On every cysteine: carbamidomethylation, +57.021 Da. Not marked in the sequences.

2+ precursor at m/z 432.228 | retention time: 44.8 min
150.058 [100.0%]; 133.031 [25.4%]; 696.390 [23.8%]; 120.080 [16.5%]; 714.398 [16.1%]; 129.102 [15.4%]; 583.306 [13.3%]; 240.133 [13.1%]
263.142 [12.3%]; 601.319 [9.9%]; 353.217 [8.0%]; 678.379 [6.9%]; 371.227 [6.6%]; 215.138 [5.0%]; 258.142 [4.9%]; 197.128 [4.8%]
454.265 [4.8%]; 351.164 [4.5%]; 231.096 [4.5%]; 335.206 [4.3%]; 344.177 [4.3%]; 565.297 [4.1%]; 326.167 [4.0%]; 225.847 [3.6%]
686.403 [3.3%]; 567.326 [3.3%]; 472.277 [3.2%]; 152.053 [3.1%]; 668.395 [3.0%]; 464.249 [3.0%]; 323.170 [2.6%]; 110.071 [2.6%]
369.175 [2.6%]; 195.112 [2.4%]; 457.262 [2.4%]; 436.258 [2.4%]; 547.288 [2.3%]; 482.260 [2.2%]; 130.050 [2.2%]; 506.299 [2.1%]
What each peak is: 150.058 is y(1), 263.142 is y(2), 258.142 is b(2), 371.227 is b(3), 472.277 is b(4), 601.319 is b(5), 714.398 is b(6), 240.133 is b(2)-H2O, 353.217 is b(3)-H2O, 454.265 is b(4)-H2O, 583.306 is b(5)-H2O, 696.390 is b(6)-H2O, 686.403 is a(6), 197.128 is internal-LT-H2O, 215.138 is internal-LT, 231.096 is internal-TE, 457.262 is internal-LTEL
Best match: EKLTELM
Confidence: 0.98
Runners-up: n/a
Mods: none
Monoisotopic mass: 862.4470 Da
Share of listed intensity explained: 66%
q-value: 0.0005
Neutral mass: 862.441 Da

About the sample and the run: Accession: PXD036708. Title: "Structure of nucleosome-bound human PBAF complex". Species of origin: Homo sapiens. Recorded for this sample: strain: Expi293F; material: purified recombinant PBAF complex bound to acetylated nucleosome; treatment: DSS cross-linking with ADP-BeF3. Protease: trypsin. Spectra from Q Exactive, fragmentation method HCD.